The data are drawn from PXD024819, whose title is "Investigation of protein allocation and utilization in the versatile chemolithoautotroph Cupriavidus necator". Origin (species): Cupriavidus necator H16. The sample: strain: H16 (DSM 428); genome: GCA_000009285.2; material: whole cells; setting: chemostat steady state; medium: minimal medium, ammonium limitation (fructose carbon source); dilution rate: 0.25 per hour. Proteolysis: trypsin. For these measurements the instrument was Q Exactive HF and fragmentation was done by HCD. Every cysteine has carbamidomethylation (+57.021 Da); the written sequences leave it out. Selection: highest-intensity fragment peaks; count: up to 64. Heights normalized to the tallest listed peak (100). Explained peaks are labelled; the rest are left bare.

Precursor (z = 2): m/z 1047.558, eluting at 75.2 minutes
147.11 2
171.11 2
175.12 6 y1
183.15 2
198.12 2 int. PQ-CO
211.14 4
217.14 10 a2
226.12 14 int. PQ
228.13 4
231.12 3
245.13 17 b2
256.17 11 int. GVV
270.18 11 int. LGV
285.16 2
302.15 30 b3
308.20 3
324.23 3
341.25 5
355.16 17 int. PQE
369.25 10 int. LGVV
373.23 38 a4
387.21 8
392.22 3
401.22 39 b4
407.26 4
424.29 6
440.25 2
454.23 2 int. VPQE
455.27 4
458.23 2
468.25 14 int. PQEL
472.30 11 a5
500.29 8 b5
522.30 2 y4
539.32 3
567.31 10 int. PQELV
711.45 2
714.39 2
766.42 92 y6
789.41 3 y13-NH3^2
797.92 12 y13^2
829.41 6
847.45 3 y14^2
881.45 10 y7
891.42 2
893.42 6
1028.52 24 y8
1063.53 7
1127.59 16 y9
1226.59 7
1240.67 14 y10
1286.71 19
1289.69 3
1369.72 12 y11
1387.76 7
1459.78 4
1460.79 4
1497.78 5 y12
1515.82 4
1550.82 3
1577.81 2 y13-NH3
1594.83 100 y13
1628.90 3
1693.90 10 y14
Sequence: MLGVVPQELVFDPFFTVR
Estimated confidence: 99%
Molecular formula: C100H152N22O25S
Explained intensity: 79%
Bond coverage: 13 of 17
From protein: ABC transporter ATP-binding protein (H16_A3421, Q0K682)
Neutral mass: 2093.101 Da
Order not shown by the fragments: M1-L2, P13-F14, F15-V17
Probably co-isolated: AVEGTPFASLAEQMTGPLIYGISEDAVSSAK, 3+, precursor 1047.19. Ions: y1 147.11, b2 171.11, y4 392.22, b5 458.23, y9 893.42, y11 1063.53, y12 1226.59